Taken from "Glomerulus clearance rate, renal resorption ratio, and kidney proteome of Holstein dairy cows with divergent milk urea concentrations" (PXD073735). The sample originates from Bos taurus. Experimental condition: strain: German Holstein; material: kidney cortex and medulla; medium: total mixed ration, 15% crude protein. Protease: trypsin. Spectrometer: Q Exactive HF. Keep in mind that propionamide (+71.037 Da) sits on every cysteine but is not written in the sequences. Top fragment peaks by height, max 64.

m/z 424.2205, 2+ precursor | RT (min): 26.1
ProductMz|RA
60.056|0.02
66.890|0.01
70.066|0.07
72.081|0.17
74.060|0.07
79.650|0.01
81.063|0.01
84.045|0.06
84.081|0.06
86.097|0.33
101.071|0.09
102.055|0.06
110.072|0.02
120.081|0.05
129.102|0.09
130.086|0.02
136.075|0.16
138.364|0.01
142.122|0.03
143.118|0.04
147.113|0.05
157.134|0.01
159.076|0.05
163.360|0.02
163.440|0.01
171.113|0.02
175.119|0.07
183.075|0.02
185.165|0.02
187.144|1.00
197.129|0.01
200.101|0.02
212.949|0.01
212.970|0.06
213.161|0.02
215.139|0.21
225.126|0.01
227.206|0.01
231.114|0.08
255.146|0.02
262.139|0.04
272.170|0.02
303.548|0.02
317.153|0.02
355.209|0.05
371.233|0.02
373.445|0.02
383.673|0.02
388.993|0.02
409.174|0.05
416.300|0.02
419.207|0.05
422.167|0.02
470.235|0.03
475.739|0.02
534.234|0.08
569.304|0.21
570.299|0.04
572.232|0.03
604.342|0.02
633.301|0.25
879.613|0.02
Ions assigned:
175.119: y1
272.170: y2
419.207: y3
534.234: y4
633.301: y5
317.153: y5 2+
215.139: b2
255.146: y2-NH3
355.209: y3-CH4SO
470.235: y4-CH4SO
569.304: y5-CH4SO
197.129: b2-H2O
74.060: a1
187.144: a2
185.165: int IV-CO
213.161: int IV
70.066: immonium P
72.081: immonium V
86.097: immonium L/I
Sequences that fit: {"TIVDM[+15.9949]PR": "99%"}
Elemental formula: C35H62N10O12S
Monoisotopic mass: 846.4269 Da
Cleavages seen: 5 of 6
Protein match: Low-density lipoprotein receptor-related protein 2 (LRP2, F1N6H1)
Order not fixed by the main ion series: T1-I2